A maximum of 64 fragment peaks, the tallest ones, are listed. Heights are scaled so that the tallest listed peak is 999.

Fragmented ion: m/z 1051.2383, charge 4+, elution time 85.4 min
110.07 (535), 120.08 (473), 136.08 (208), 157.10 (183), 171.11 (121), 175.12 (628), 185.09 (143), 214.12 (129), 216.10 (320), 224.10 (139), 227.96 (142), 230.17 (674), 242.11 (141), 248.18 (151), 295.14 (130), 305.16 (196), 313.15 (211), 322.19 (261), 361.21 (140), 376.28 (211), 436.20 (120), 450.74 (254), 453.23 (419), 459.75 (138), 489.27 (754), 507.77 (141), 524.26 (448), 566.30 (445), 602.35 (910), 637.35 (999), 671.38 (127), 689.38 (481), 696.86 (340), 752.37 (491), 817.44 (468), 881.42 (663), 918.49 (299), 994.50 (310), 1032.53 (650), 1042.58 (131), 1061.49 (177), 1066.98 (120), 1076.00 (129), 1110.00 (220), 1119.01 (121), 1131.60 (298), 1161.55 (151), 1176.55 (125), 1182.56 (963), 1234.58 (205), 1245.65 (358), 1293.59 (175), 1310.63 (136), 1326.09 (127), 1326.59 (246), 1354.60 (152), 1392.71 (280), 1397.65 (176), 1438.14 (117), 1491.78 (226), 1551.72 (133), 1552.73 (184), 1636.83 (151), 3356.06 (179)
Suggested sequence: (tmt)-MGAISQTNVNFVGSHC(cam)GC(cam)SIGEDGPSQMGLEDIAMFR (prob. 90%)
Modified residues: a TMT 6/10/11-plex tag on the N-terminus, carbamidomethylation on C16 and carbamidomethylation on C18 | Precursor error: +5.8 ppm | Protein: transketolase (Tkt, Q9VHN7) | Observed mass: 4200.924 Da
Annotated peaks:
ion	m/z
y1	175.12
y2	322.19
y3	453.23
y4	524.26
y5	637.35
y6	752.37
y7	881.42
y8	994.50
y10	1182.56
y11	1310.63
y12	1397.65
y14	1551.72
b1	361.21
b3	489.27
b4	602.35
b5	689.38
b6	817.44
b7	918.49
b8	1032.53
b9	1131.60
b10	1245.65
b11	1392.71
b12	1491.78
b19 2+	1119.01
b23 2+	1326.09
b24 2+	1354.60
y2-NH3	305.16
y3-NH3	436.20
y11-NH3	1293.59
b5-H2O	671.38
b18-NH3 2+	1066.98
b19-H2O 2+	1110.00
b26-NH3 2+	1438.14
VG internal	157.10
IG internal	171.11
PS internal	185.09
NV internal	214.12
SQ internal	216.10
GPS-H2O internal	224.10
GPS internal	242.11
PSQ-H2O internal	295.14
PSQ internal	313.15
immonium H	110.07
immonium F	120.08
tag ion	230.17
b23 2+ M+1	1326.59
y14 M+1	1552.73

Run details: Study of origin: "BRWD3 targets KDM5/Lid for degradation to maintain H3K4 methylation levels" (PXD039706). The biological material was derived from Drosophila melanogaster. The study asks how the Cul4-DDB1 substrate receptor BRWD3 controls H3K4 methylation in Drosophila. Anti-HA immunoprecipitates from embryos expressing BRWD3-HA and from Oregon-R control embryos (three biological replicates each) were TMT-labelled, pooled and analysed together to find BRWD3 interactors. Sample conditions: material: embryos; time: 18-24 h after egg laying; extract: anti-HA immunoprecipitation; mixed conditions: BRWD3-HA IP and Oregon-R control IP, 3 replicates each. Protease used: trypsin. These are HCD spectra acquired on Orbitrap Fusion.